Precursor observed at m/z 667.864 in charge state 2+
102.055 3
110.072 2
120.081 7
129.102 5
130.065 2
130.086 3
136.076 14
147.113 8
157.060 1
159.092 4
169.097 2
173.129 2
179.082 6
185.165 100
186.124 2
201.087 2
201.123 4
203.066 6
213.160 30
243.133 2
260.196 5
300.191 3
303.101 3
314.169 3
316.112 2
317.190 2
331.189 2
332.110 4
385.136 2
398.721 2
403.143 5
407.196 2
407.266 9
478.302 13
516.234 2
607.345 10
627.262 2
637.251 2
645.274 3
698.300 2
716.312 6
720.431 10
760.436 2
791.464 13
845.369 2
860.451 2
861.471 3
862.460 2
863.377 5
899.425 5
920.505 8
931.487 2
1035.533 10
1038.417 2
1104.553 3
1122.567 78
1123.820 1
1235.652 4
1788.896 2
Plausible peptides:
  VISDEALEAFLK (confident)
PTMs: none | Molecular formula: C61H99N13O20 | Calculated monoisotopic mass: 1333.7129 Da | Share of listed intensity explained: 79% | Backbone bonds with an ion: 11 of 11 | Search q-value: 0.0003 | Protein match: protein-ribulosamine 3-kinase (NEMVEDRAFT_v1g166358, A7S4K9) | Species: Nematostella vectensis | Observed mass: 1333.713 Da
Ion assignments: 185.165: a2, 1122.567: y10, 213.160: b2, 478.302: y4, 791.464: y7, 1035.533: y9, 607.345: y5, 720.431: y6, 407.266: y3, 920.505: y8, 147.113: y1, 120.081: F immonium, 203.066: int. SD, 129.102: y1-H2O, 260.196: y2, 403.143: int. SDEA, 201.123: int. IS, 332.110: int. SDE, 1235.652: y11, 300.191: b3, 130.086: y1-NH3, 102.055: E immonium, 1104.553: y10-H2O, 314.169: int. EAL, 173.129: int. IS-CO, 316.112: int. DEA, 243.133: int. LE, 201.087: int. EA

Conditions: Species sampled: Nematostella vectensis. Enzyme used for proteolysis: trypsin. The instrument was Q Exactive. Fragment m/z values are singly charged equivalents where a charge could be assigned, and as recorded otherwise.